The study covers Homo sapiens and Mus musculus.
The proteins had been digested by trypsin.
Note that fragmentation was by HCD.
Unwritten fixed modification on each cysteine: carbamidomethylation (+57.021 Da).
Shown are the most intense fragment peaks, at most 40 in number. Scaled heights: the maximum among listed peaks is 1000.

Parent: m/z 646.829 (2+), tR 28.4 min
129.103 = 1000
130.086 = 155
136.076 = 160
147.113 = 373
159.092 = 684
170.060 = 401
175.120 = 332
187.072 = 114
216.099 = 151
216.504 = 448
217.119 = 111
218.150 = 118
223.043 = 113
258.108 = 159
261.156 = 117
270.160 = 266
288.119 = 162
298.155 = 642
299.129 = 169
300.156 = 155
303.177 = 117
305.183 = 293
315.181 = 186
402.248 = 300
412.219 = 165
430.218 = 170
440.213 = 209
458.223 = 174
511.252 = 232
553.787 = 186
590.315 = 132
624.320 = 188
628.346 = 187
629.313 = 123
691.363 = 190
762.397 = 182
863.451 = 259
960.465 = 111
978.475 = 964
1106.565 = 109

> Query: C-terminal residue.
Residue: lysine (K).

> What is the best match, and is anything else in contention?
1. WKDTATGLDSAK (very strong)

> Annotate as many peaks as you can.
- y_1, 147.113
- y_2, 218.150
- y_3, 305.183
- y_6, 590.315
- y_7, 691.363
- y_8, 762.397
- y_9, 863.451
- y_10, 978.475
- y_11, 1106.565
- y_11^2, 553.787
- b_2, 315.181
- y_1-18, 129.103
- y_1-17, 130.086
- y_10-18, 960.465
- b_2-17, 298.155
- int DTA, 288.119
- immonium W, 159.092

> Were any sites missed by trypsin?
Count: 1. Location: after K2.

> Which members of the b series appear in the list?
b2.